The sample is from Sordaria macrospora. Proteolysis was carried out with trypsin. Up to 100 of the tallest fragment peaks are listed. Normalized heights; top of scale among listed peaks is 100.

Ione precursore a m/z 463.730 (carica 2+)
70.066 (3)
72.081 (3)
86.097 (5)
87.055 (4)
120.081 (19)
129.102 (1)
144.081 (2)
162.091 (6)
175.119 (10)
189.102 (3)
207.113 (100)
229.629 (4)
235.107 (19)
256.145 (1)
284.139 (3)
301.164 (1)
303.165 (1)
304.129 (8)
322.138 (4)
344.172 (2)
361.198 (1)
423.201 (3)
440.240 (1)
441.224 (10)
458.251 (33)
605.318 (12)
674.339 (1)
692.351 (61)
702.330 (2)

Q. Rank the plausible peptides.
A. {"SFSFPWR": 0.99}

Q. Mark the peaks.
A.
immonium P	70.066
immonium F	120.081
y1	175.119
a2	207.113
b2	235.107
int PW-CO	256.145
int PW	284.139
y4^2	303.165
b3-H2O	304.129
b3	322.138
y2-NH3	344.172
y2	361.198
y3-H2O	440.240
y3-NH3	441.224
y3	458.251
y4	605.318
y5-H2O	674.339
y5	692.351

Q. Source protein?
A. Uncharacterized protein (SMACR_01072, A0A8S8ZLU2), residues 110 to 116.

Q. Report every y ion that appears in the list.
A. y1, y2, y3, y4 and y5.